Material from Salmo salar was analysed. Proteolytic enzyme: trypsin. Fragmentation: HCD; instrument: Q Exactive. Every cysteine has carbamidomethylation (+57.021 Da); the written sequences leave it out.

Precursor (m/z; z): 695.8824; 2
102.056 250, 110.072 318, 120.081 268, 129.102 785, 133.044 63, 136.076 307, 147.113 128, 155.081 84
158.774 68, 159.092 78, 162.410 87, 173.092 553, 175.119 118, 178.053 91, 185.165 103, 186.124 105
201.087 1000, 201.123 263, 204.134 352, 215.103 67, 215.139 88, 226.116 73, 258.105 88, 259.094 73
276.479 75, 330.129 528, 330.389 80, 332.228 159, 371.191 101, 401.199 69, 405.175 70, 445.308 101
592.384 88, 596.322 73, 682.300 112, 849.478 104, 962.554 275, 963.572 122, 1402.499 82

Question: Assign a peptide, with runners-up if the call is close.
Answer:
1. AEEVLEQFLKGK | firm

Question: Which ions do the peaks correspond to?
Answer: 201.087: b2+ | 129.102: y1-H2O+ | 173.092: a2+ | 330.129: b3+ | 204.134: y2+ | 962.554: y8+ | 120.081: imm. F | 102.056: imm. E | 332.228: y3+ | 147.113: y1+ | 186.124: y2-H2O+ | 849.478: y7+ | 371.191: int. LEQ | 445.308: y4+ | 258.105: int. EQ | 592.384: y5+ | 259.094: int. EE | 405.175: int. EQF

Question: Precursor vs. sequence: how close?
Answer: Since the calculated m/z is 695.8825, the error works out to -0.1 ppm.